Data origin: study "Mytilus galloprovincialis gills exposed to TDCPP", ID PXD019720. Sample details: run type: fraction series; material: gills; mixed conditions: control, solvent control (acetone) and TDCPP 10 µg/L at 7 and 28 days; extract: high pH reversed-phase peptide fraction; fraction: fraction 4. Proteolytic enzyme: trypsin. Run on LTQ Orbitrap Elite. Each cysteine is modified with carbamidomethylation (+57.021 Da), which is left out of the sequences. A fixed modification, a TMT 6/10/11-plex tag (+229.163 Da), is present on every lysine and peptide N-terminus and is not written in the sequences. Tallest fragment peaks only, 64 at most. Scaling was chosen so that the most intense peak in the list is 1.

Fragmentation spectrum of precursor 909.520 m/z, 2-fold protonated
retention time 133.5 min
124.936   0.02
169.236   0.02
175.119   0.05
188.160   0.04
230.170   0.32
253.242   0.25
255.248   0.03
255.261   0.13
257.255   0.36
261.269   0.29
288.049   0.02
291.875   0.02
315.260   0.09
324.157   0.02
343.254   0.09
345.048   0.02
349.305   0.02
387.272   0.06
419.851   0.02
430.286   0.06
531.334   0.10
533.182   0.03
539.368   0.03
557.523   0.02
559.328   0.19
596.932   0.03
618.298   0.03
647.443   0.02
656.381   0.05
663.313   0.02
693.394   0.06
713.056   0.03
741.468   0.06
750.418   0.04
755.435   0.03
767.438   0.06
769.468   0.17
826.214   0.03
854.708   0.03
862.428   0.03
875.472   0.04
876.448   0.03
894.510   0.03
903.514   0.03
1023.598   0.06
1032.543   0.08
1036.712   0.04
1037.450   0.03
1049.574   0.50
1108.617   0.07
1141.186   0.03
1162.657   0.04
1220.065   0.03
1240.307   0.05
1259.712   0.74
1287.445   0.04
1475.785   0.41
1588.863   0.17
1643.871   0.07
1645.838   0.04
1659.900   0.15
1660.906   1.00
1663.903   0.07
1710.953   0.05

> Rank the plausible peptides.
ISEPLPGQGPPELVR [0.99]

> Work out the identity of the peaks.
- 175.119: y1
- 230.170: whole tag
- 315.260: a1
- 324.157: internal PPE
- 343.254: b1
- 387.272: y3
- 430.286: b2
- 531.334: a3
- 559.328: b3
- 656.381: b4
- 693.394: y6-NH3
- 741.468: a5
- 750.418: y7-NH3
- 767.438: y7
- 769.468: b5
- 1032.543: y10-NH3
- 1049.574: y10
- 1108.617: b9
- 1162.657: y11
- 1259.712: y12
- 1475.785: y14

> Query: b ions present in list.
b1, b2, b3, b4, b5 and b9.

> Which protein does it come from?
Cystatin domain-containing protein (MGAL_10B004860, A0A8B6CU16), residues 82 to 96.

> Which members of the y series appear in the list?
y1, y3, y7, y10, y11, y12 and y14.

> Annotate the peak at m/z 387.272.
m/z 387.272 is due to y3, that is, the last 3 residues (LVR), charge 1+.